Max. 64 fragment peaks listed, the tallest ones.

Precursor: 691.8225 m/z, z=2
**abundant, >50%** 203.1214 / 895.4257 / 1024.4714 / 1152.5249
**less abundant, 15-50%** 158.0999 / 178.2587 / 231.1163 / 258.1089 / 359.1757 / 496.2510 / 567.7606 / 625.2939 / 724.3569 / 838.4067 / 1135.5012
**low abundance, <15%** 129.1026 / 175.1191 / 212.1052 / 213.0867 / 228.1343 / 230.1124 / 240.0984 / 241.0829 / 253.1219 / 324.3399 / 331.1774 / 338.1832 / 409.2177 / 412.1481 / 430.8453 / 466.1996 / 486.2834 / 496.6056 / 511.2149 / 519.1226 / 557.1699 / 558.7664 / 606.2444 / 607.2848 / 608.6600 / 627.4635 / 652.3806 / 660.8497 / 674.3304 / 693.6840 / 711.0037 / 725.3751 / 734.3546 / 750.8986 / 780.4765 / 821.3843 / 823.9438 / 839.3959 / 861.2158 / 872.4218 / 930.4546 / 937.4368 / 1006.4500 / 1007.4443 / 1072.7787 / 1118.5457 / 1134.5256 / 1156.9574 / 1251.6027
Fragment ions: {"y1 +R": 175.1191, "y2 +Y": 338.1832, "y3 +A": 409.2177, "y4 +S": 496.2510, "y5 +E": 625.2939, "y6 +V": 724.3569, "y7 +N": 838.4067, "y8 +G": 895.4257, "y9 +E": 1024.4714, "y10 +Q": 1152.5249, "y11 +V": 1251.6027, "b2 +MV": 231.1163, "b3 +Q": 359.1757, "y5-H2O": 607.2848, "y7-NH3": 821.3843, "y9-H2O": 1006.4500, "y9-NH3": 1007.4443, "y10-H2O": 1134.5256, "y10-NH3": 1135.5012, "y10-H2O^2+": 567.7606, "a2": 203.1214, "a3": 331.1774, "int. VQ": 228.1343, "int. QE-CO": 230.1124, "int. QE-H2O": 240.0984, "int. QE": 258.1089}
Candidate peptides:
1. MVQEGNVESAYR | 0.99
Mods: none; Protein: Small ribosomal subunit protein bS21m (MRPS21, P82921); Residues: 13-24; Species: Homo sapiens; Order not shown by the fragments: none

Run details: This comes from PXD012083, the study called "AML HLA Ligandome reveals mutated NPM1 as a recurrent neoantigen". Biological source: Homo sapiens. Sample details: clinical group: acute myeloid leukemia; extract: HLA-bound peptides (immunoprecipitation). Protease digestion: not performed. The technique used to fragment the peptides was HCD.